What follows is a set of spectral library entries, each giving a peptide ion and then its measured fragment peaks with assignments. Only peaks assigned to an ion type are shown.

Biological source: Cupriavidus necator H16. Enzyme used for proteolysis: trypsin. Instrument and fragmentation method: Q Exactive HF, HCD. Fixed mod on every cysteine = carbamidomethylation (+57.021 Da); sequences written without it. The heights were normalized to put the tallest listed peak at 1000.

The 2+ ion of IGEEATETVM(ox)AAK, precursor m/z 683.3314
102.055 → 103 E immonium, 129.102 → 204 y(1)-H2O, 130.087 → 167 y(1)-NH3, 143.118 → 113 a(2), 147.113 → 221 y(1), 171.113 → 488 b(2), 218.150 → 119 y(2), 272.161 → 101 a(3),
289.187 → 69 y(3), 300.155 → 507 b(3), 316.114 → 412 internal-GEE, 330.130 → 65 internal-EEA, 372.224 → 71 y(4)-CH4SO, 387.152 → 233 internal-GEEA, 429.199 → 220 b(4), 436.224 → 203 y(4),
535.290 → 92 y(5), 636.339 → 395 y(6), 674.323 → 84 prec-H2O++, 701.387 → 75 y(7)-CH4SO, 765.382 → 406 y(7), 802.430 → 271 y(8)-CH4SO, 866.429 → 1000 y(8), 873.470 → 281 y(9)-CH4SO,
937.463 → 604 y(9), 1002.514 → 96 y(10)-CH4SO, 1048.497 → 69 y(10)-H2O, 1066.509 → 467 y(10), 1188.572 → 208 y(12)-CH4SO, 1252.575 → 528 y(12)
How sure: 0.99

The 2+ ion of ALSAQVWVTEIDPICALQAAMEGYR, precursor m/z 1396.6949
254.149 → 26 b(3)-H2O, 272.160 → 43 b(3), 286.155 → 39 internal-VW, 287.135 → 91 internal-SAQ, 299.171 → 30 internal-AQV, 325.187 → 57 b(4)-H2O, 343.198 → 35 b(4), 386.202 → 63 internal-SAQV,
395.204 → 144 y(3), 400.219 → 26 internal-LSAQ, 453.245 → 28 b(5)-H2O, 471.256 → 111 b(5), 524.245 → 68 y(4), 542.330 → 40 a(6), 552.315 → 90 b(6)-H2O, 553.296 → 26 b(6)-NH3,
570.324 → 215 b(6), 655.287 → 98 y(5), 726.322 → 135 y(6), 728.407 → 38 a(7), 738.393 → 54 b(7)-H2O, 756.403 → 176 b(7), 797.360 → 128 y(7), 837.463 → 28 b(8)-H2O,
838.454 → 31 b(8)-NH3, 855.473 → 175 b(8), 925.419 → 141 y(8), 938.515 → 31 b(9)-H2O, 956.521 → 42 b(9), 1038.505 → 82 y(9), 1067.552 → 62 b(10)-H2O, 1085.565 → 58 b(10),
1109.539 → 69 y(10), 1198.649 → 30 b(11), 1269.572 → 141 y(11), 1382.660 → 26 y(12), 1479.708 → 1000 y(13), 1577.719 → 33 y(14)-NH3, 1594.735 → 591 y(14), 1707.821 → 312 y(15),
1836.863 → 215 y(16), 1920.880 → 28 y(17)-NH3, 1937.910 → 576 y(17), 2036.980 → 280 y(18), 2223.060 → 348 y(19), 2322.127 → 80 y(20)
How sure: 0.99

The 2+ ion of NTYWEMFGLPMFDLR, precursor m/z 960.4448
136.076 → 667 Y immonium, 159.092 → 157 W immonium, 175.119 → 156 y(1), 183.149 → 227 internal-LP-CO, 188.103 → 100 a(2), 198.087 → 116 b(2)-H2O, 211.144 → 77 internal-LP, 216.098 → 306 b(2),
268.166 → 101 internal-GLP, 288.203 → 582 y(2), 316.129 → 130 internal-WE, 322.155 → 73 internal-YW-CO, 350.151 → 114 internal-YW, 361.151 → 209 b(3)-H2O, 379.161 → 303 b(3), 403.229 → 62 y(3),
447.170 → 60 internal-WEM, 479.193 → 120 internal-YWE, 565.240 → 117 b(4), 694.282 → 143 b(5), 761.366 → 65 y(6)-NH3, 778.392 → 1000 y(6), 891.478 → 220 y(7), 948.497 → 762 y(8),
1095.566 → 594 y(9), 1226.606 → 501 y(10), 1355.649 → 489 y(11), 1541.728 → 332 y(12)
How sure: 0.99

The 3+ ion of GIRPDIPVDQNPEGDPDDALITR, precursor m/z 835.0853
175.119 → 63 y(1), 197.128 → 38 internal-PV, 199.108 → 60 internal-PE-CO, 213.087 → 51 internal-PD, 227.103 → 132 internal-PE, 244.093 → 89 internal-DQ, 276.167 → 69 y(2), 284.124 → 39 internal-PEG,
312.155 → 95 internal-PVD, 327.214 → 70 b(3), 358.136 → 38 internal-DQN, 375.220 → 80 b(7)++, 389.250 → 59 y(3), 399.151 → 298 internal-PEGD, 440.213 → 73 internal-PVDQ, 450.743 → 147 y(8)++,
502.334 → 43 y(4), 539.294 → 281 b(5), 546.299 → 48 b(10)++, 554.257 → 93 internal-PVDQN, 573.372 → 164 y(5), 594.807 → 54 b(11)-NH3++, 603.317 → 76 b(11)++, 640.809 → 71 y(12)-H2O++,
649.815 → 436 y(12)++, 652.378 → 618 b(6), 688.399 → 117 y(6), 706.833 → 35 y(13)++, 707.850 → 86 b(13)-NH3++, 803.424 → 49 y(7), 820.502 → 64 a(8), 829.407 → 35 prec-NH3+++,
848.498 → 268 b(8), 900.479 → 1000 y(8), 926.439 → 31 y(17)++, 963.526 → 313 b(9), 1015.506 → 124 y(9), 1072.527 → 433 y(10), 1091.586 → 189 b(10), 1177.637 → 86 a(11),
1183.564 → 58 y(11)-H2O, 1188.605 → 66 b(11)-NH3, 1201.570 → 125 y(11), 1205.628 → 547 b(11), 1280.617 → 31 y(12)-H2O, 1298.623 → 667 y(12), 1412.667 → 48 y(13), 1603.770 → 55 b(15)
How sure: 0.99

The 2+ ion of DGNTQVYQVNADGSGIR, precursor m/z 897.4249
172.072 → 16 internal-GN, 173.056 → 19 b(2), 175.119 → 71 y(1), 198.088 → 12 internal-NT-H2O, 216.098 → 23 internal-NT, 228.135 → 15 internal-QV, 230.114 → 59 internal-TQ, 269.088 → 40 b(3)-H2O,
273.120 → 15 internal-GNT, 287.099 → 67 b(3), 329.183 → 15 internal-TQV, 360.152 → 23 a(4), 370.137 → 106 b(4)-H2O, 388.146 → 141 b(4), 391.198 → 13 internal-QVY, 489.278 → 263 y(5),
498.194 → 128 b(5)-H2O, 499.178 → 91 b(5)-NH3, 516.204 → 83 b(5), 597.262 → 87 b(6)-H2O, 598.246 → 116 b(6)-NH3, 604.305 → 88 y(6), 615.273 → 110 b(6), 675.340 → 98 y(7),
694.845 → 12 y(13)-H2O++, 695.345 → 12 y(13)-NH3++, 760.326 → 16 b(7)-H2O, 761.309 → 21 b(7)-NH3, 778.340 → 13 b(7), 789.385 → 437 y(8), 888.456 → 301 y(9), 889.369 → 22 b(8)-NH3,
906.390 → 12 b(8), 988.438 → 17 b(9)-NH3, 998.503 → 20 y(10)-H2O, 999.490 → 66 y(10)-NH3, 1016.513 → 322 y(10), 1161.571 → 14 y(11)-H2O, 1162.558 → 43 y(11)-NH3, 1179.576 → 1000 y(11),
1261.620 → 41 y(12)-NH3, 1278.644 → 393 y(12), 1389.674 → 37 y(13)-NH3, 1406.702 → 100 y(13), 1507.738 → 19 y(14)
How sure: 0.99